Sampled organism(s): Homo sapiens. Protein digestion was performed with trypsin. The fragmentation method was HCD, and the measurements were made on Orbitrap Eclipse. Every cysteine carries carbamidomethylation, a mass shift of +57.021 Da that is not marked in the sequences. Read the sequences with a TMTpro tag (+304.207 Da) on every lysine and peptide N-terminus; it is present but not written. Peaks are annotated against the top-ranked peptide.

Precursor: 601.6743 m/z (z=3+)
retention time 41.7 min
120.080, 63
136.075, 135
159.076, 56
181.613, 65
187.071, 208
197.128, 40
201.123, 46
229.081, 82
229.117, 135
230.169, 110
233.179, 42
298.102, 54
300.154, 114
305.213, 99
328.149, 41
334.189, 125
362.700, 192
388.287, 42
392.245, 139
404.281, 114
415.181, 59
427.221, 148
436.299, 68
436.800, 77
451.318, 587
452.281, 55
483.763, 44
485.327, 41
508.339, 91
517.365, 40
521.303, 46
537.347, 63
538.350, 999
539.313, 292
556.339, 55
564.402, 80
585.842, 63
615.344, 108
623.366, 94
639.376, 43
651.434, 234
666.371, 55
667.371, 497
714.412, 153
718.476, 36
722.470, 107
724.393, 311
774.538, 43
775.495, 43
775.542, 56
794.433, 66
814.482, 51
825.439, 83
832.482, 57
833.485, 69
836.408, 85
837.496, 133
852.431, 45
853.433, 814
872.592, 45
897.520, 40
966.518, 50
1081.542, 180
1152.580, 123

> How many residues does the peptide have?
Peptide length = 11 residues.

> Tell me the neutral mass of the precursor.
It comes to 1802.001 Da, via (m/z − 1.00728) × 3.

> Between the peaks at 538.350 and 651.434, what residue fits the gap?
A gap of 113.084 fits leucine or isoleucine (L/I), residue mass 113.084.

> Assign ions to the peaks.
451.318 y(1)+
538.350 y(2)+
651.434 y(3)+
722.470 y(4)+
837.496 y(5)+
392.245 b(1)+
539.313 b(2)+
667.371 b(3)+
724.393 b(4)+
853.433 b(5)+
966.518 b(6)+
1081.542 b(7)+
1152.580 b(8)+
521.303 b(2)-H2O+
836.408 b(5)-NH3+
639.376 a(3)+
825.439 a(5)+
159.076 internal-GE-CO
187.071 internal-GE
201.123 internal-LS
229.117 internal-ID
300.154 internal-GEI
415.181 internal-GEID
120.080 Imm-F
305.213 cleaved tag

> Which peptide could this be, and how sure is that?
1. SFQGEIDALSK, probability 0.99

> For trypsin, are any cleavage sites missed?
Zero missed sites.

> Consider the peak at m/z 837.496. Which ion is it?
mz=837.496; ion=y(5)+; description=the last 5 residues (DALSK), charge 1+

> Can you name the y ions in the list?
y1, y2, y3, y4 and y5.

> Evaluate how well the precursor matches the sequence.
From the calculated m/z, 601.6763, an error of -3.3 ppm follows.